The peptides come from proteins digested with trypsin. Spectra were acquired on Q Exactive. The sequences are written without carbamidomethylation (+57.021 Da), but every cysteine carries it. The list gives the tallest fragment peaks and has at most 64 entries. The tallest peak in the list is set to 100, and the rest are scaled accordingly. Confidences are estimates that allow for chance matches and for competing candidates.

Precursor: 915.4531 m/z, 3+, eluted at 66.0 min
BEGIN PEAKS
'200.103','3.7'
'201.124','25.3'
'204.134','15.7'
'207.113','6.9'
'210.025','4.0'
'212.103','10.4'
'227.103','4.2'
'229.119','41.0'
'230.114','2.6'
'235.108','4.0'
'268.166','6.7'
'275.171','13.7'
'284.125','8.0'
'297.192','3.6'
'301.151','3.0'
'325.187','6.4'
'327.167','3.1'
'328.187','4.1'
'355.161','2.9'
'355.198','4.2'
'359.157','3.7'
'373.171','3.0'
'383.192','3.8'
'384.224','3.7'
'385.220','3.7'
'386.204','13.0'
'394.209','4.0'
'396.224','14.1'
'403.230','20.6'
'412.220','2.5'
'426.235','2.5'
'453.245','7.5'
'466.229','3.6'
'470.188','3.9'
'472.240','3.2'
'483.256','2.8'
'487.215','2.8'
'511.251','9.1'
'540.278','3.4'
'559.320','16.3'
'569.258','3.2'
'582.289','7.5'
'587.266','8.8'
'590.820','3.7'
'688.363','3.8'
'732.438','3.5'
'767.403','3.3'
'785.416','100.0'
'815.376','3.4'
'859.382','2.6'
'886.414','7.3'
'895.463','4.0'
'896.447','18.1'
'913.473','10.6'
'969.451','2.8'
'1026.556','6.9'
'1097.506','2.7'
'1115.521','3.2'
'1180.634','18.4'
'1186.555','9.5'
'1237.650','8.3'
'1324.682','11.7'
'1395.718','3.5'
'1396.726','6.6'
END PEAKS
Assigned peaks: y2 204.134 | y3 275.171 | y4 403.230 | y6 559.320 | y7 688.363 | y8 785.416 | y9 913.473 | y10 1026.556 | y12 1180.634 | y12++ 590.820 | y13 1237.650 | y14 1324.682 | y15 1395.718 | b2 229.119 | b3 328.187 | b5 472.240 | b6 587.266 | b8 815.376 | b9 886.414 | b11 1115.521 | b12 1186.555 | y4-H2O 385.220 | y4-NH3 386.204 | y8-H2O 767.403 | y9-H2O 895.463 | y9-NH3 896.447 | b6-H2O 569.258 | b10-H2O 969.451 | b11-H2O 1097.506 | a2 201.124 | internal-QA 200.103 | internal-AY-CO 207.113 | internal-GPG 212.103 | internal-PE 227.103 | internal-TQ 230.114 | internal-AY 235.108 | internal-PGL 268.166 | internal-PEG 284.125 | internal-ATQ 301.151 | internal-GPGL 325.187 | internal-QPE 355.161 | internal-VGSD 359.157 | internal-EVGS 373.171 | internal-PEGV 383.192 | internal-PGLQ 396.224 | internal-PEGVQ 511.251 | internal-PEGVQA 582.289
Possible sequences:
1. VEVGSDLDATQAYASGPGLQPEGVQAGK	0.99
Mods: none; Elemental formula: C117H186N32O44; Monoisotopic mass: 2743.3301 Da; Matched intensity: 88%; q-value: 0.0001; Observed mass: 2743.337 Da; Order not fixed by the main ion series: V1-E2, G4-S5, L7-D8, T10-Q11, P17-G18, G23-V24, G27-K28